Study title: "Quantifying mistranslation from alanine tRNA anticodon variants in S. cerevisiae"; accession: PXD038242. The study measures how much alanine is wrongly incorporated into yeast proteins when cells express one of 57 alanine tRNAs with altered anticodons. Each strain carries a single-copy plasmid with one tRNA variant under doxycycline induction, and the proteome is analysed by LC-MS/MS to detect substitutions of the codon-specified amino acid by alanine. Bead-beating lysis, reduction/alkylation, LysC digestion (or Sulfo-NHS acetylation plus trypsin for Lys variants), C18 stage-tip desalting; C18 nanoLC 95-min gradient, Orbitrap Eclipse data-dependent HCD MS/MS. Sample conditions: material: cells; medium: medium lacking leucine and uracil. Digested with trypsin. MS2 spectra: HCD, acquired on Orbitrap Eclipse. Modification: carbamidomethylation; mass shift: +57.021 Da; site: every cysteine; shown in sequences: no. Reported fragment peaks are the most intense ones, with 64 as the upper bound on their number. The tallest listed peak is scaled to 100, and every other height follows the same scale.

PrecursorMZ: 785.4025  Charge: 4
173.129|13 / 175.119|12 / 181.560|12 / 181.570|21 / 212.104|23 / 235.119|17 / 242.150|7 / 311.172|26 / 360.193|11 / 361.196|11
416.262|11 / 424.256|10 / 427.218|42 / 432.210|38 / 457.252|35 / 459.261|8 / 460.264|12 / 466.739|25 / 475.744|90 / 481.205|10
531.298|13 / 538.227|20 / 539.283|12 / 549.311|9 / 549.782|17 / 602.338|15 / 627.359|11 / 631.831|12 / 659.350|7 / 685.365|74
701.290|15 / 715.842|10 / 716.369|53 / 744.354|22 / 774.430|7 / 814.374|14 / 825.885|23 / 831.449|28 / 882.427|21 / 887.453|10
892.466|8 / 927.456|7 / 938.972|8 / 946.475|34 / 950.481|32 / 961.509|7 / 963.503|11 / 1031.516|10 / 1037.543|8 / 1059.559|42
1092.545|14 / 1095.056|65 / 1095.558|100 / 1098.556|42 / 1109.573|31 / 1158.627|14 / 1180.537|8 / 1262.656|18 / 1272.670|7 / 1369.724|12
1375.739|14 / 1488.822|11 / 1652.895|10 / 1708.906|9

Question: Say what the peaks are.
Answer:
- 175.119: y_1
- 416.262: y_3
- 659.350: y_5
- 716.369: y_6
- 427.218: y_7 2+
- 950.481: y_8
- 475.744: y_8 2+
- 1180.537: y_10
- 715.842: y_12 2+
- 744.354: y_13 2+
- 825.885: y_14 2+
- 882.427: y_15 2+
- 938.972: y_16 2+
- 892.466: b_7
- 963.503: b_8
- 1092.545: b_9
- 1262.656: b_10
- 631.831: b_10 2+
- 1375.739: b_11
- 1488.822: b_12
- 1708.906: b_14
- 1037.543: b_17 2+
- 1095.056: b_18 2+
- 466.739: y_8-H2O 2+
- 946.475: b_8-NH3
- 235.119: internal-PH
- 242.150: internal-IQ
- 481.205: internal-HLDD
- 1095.558: b_18 2+ iso1

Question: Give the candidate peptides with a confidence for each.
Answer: LNRPFTYAEK[Acetyl]ILYGHLDDPHGQDIQR
P(correct): 99%

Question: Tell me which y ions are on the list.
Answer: y1, y3, y5, y6, y7, y8, y10, y12, y13, y14, y15 and y16.

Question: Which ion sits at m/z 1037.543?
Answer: m/z 1037.543 is due to b_17 2+, that is, the first 17 residues (LNRPFTYAEKILYGHLD), charge 2+.